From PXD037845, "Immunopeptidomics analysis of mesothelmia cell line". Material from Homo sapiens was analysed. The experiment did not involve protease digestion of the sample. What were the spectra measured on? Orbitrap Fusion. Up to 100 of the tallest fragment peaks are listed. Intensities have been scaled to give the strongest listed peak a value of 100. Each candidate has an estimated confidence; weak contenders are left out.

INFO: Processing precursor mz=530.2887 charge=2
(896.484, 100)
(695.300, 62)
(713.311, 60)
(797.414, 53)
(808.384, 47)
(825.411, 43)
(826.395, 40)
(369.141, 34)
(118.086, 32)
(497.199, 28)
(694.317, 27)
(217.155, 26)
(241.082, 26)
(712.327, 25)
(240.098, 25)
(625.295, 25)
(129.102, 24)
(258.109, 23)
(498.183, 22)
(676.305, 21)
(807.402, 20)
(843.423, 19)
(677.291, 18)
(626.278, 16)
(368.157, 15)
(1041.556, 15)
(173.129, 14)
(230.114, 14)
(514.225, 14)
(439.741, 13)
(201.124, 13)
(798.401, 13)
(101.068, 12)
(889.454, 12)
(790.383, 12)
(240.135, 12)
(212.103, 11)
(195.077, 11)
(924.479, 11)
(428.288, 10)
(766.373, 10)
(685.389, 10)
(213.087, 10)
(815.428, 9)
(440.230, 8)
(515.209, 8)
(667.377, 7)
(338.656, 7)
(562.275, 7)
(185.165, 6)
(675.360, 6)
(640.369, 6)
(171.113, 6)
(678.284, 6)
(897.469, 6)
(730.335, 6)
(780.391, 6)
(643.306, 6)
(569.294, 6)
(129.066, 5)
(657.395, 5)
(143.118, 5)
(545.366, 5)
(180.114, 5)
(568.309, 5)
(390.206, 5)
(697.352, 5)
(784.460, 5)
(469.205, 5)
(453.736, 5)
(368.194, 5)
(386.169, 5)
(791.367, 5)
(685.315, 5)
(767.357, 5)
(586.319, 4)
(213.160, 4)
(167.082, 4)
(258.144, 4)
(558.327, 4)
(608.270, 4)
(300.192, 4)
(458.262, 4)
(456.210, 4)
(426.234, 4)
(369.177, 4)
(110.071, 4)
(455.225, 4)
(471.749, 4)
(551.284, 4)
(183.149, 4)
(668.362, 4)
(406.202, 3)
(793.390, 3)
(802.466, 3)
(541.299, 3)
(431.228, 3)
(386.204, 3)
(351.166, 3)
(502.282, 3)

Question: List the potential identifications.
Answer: QEQEKSLVV (prob. 99%)

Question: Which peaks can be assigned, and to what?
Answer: 118.09 [y1], 217.16 [y2], 230.11 [a2], 240.10 [b2-H2O], 241.08 [b2-NH3], 258.11 [b2], 300.19 [internal SLV], 368.16 [b3-H2O], 368.19 [internal QEK-H2O], 369.14 [b3-NH3], 386.17 [b3], 386.20 [internal QEK], 428.29 [internal KSLV], 458.26 [internal EKSL], 471.75 [b8^2], 497.20 [b4-H2O], 498.18 [b4-NH3], 515.21 [b4], 545.37 [y5], 625.30 [b5-H2O], 626.28 [b5-NH3], 643.31 [b5], 712.33 [b6-H2O], 713.31 [b6-NH3], 730.34 [b6], 784.46 [y7-H2O], 802.47 [y7], 815.43 [a7], 825.41 [b7-H2O], 826.40 [b7-NH3], 843.42 [b7], 924.48 [b8-H2O]